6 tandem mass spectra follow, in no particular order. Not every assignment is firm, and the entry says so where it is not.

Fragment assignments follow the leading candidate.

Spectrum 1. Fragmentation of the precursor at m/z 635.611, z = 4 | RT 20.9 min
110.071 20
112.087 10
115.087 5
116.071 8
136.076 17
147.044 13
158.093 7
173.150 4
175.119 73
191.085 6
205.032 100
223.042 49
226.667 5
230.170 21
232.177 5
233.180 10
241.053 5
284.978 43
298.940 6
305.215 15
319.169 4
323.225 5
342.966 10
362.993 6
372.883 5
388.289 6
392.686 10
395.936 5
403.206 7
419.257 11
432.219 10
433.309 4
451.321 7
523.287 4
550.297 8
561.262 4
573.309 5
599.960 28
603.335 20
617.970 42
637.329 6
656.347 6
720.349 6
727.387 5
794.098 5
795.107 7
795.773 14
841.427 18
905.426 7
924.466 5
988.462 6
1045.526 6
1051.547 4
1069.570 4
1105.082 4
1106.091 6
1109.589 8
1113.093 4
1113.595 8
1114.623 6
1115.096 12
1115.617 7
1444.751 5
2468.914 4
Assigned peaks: y1+ +R = 175.119, y4+ +AAD = 432.219, y5+ +E = 561.262, y10+ = 1444.751, b1+ +(tmtpro)-N = 419.257, b2+ +M = 550.297, y1-NH3+ = 158.093, imm. H = 110.071, imm. R-NH3 = 112.087, intact tag = 305.215
Match: (tmtpro)-NMLK(tmtpro)GQHEK(tmtpro)EAADR 0.90

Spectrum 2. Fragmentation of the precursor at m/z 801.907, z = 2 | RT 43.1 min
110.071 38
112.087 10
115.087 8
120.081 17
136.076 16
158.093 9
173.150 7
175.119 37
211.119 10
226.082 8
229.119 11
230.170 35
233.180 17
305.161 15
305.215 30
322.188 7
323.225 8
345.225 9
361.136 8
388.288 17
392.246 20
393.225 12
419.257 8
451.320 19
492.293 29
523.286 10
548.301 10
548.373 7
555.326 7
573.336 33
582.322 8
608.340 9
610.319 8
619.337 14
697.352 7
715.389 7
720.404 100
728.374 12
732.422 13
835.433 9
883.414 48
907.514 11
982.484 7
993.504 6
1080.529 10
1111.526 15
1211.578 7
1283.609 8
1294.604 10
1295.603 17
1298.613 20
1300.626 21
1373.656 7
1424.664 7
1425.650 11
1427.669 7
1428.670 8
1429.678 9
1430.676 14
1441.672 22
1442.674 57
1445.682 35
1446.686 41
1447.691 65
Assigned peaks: y2+ +RF = 322.188, y3+ +A = 393.225, y4+ +V = 492.293, y6+ +VE = 720.404, y7+ +D = 835.433, y9+ +SA = 993.504, y10+ +S = 1080.529, y11+ +M = 1211.578, b1+ +(tmtpro)-S = 392.246, b2+ +M = 523.286, b3+ +S = 610.319, b4+ +S = 697.352, b6+ +AD = 883.414, b7+ +V = 982.484, b8+ +E = 1111.526, y2-NH3+ = 305.161, a3+ = 582.322, internal SSAD = 361.136, imm. R-NH3 = 112.087, imm. F = 120.081, intact tag = 305.215
Match: (tmtpro)-SMSSADVEVARF 0.99

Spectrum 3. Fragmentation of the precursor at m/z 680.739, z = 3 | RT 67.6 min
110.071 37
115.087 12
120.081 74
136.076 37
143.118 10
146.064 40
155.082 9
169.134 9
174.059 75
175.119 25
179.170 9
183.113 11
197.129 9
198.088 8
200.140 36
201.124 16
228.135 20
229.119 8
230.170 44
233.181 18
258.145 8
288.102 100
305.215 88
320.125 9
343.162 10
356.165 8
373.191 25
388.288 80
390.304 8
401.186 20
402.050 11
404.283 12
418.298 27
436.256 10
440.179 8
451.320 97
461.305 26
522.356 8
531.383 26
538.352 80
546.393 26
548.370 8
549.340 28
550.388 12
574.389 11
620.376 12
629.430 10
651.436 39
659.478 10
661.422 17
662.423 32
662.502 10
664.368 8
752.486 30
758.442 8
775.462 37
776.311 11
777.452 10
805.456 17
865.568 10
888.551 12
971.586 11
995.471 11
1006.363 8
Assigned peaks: y1+ +K(tmtpro) = 451.320, y2+ +S = 538.352, y3+ +L = 651.436, y4+ +T = 752.486, y5+ +L = 865.568, b1+ +(ac)-M = 174.059, b2+ +N = 288.102, b3+ +I = 401.186, a1+ = 146.064, a3+ = 373.191, internal IND = 343.162, internal LK(tmtpro)L = 659.478, internal DLK(tmtpro) = 661.422, internal NDLK(tmtpro) = 775.462, intact tag = 305.215
Match: (ac)-MNINDLK(tmtpro)LTLSK(tmtpro) 0.99

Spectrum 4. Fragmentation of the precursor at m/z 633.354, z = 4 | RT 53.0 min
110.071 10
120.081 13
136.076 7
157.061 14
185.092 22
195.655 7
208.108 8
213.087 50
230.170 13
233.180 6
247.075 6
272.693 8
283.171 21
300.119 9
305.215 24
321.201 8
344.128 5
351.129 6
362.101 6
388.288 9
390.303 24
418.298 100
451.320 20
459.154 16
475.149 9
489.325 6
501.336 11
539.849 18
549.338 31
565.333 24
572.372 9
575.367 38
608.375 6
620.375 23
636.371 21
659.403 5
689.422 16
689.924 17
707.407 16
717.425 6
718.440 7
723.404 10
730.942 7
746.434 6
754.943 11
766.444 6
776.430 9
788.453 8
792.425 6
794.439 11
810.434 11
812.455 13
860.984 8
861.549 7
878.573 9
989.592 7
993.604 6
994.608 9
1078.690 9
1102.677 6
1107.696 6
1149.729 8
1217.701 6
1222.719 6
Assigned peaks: y1+ +K(tmtpro) = 451.320, y5+ = 878.573, y6++ +V = 489.325, y7+ +T = 1078.690, y7++ = 539.849, y8+ +A = 1149.729, y8++ = 575.367, y10++ +DL = 689.422, y11++ +M = 754.943, y12++ +D = 812.455, y13++ +P = 860.984, b1+ +(tmtpro)-I = 418.298, b2+ +M(ox) = 565.333, b3+ +A = 636.371, b4+ +S = 723.404, b5+ +S = 810.434, y5-NH3+ = 861.549, y11-NH3++ = 746.434, b2-CH4SO+ = 501.336, b3-CH4SO+ = 572.372, b4-CH4SO+ = 659.403, b5-H2O+ = 792.425, a1+ = 390.303, a3+ = 608.375, internal SP = 185.092, internal PD = 213.087, internal DM = 247.075, internal SPD = 300.119, internal PDM = 344.128, internal DMD = 362.101, internal PDMD = 459.154, intact tag = 305.215, y10++ 13C = 689.924
Match: (tmtpro)-IM(ox)ASSPDMDLATVSALRK(tmtpro) 0.99

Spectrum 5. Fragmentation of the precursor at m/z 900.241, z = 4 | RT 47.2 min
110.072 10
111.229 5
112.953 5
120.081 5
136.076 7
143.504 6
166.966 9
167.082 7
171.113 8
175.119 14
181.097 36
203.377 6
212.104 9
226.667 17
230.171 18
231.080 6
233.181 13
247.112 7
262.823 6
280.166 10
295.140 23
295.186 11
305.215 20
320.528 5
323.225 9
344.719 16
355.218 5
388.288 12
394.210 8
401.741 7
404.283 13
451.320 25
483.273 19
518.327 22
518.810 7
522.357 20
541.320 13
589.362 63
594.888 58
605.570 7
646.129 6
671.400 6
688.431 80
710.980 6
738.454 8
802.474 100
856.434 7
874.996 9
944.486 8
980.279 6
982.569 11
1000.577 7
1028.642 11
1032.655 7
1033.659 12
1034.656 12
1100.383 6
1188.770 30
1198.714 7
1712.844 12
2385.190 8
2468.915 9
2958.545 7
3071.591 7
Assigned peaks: y1+ +K(tmtpro) = 451.320, y2+ +A = 522.357, y5+ +PHK(tmtpro) = 1188.770, y5++ = 594.888, y10++ = 874.996, b1+ +(tmtpro)-V = 404.283, b2+ +N = 518.327, b3+ +A = 589.362, b4+ +V = 688.431, b5+ +N = 802.474, b7+ +PT = 1000.577, b9+ +VV = 1198.714, b4-NH3+ = 671.400, b7-H2O+ = 982.569, internal AV = 171.113, internal NP = 212.104, internal VM(ox) = 247.112, internal PHK(tmtpro)A = 738.454, imm. H = 110.072, intact tag = 305.215
Match: (tmtpro)-VNAVNPTVVM(ox)TSMGQATWSDPHK(tmtpro)AK(tmtpro) 0.45 or (tmtpro)-VNAVNPTVVMTSM(ox)GQATWSDPHK(tmtpro)AK(tmtpro) 0.45
Same sequence; the site is what is uncertain.

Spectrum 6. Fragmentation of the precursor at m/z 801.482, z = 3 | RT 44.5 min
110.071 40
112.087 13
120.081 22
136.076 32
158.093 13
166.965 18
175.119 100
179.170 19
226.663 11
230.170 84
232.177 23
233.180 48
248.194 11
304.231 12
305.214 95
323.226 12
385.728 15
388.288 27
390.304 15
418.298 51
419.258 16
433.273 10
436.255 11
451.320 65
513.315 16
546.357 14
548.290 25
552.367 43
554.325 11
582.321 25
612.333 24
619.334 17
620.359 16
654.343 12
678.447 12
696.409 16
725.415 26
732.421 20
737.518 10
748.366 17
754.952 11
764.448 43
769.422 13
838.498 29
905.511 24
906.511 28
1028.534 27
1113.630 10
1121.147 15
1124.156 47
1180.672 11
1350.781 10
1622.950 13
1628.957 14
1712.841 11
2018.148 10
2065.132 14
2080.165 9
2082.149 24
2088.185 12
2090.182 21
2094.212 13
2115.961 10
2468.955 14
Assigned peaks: y1+ +R = 175.119, y4+ +LME = 548.290, y6+ +AE = 748.366, y7+ +K(tmtpro) = 1180.672, y9+ +GL = 1350.781, b1+ +(tmtpro)-L = 418.298, b3+ +SD = 620.359, y1-NH3+ = 158.093, y7-NH3++ = 582.321, a1+ = 390.304, imm. R-NH3 = 112.087, intact tag = 305.214
Match: (tmtpro)-LSDK(tmtpro)GLK(tmtpro)AELMER 0.99

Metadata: Sample origin: Homo sapiens. Conditions of this sample: strain: LNCaP; material: nuclear lysate. The proteins had been digested by trypsin. Acquisition details: instrument Orbitrap Exploris 480, fragmentation HCD.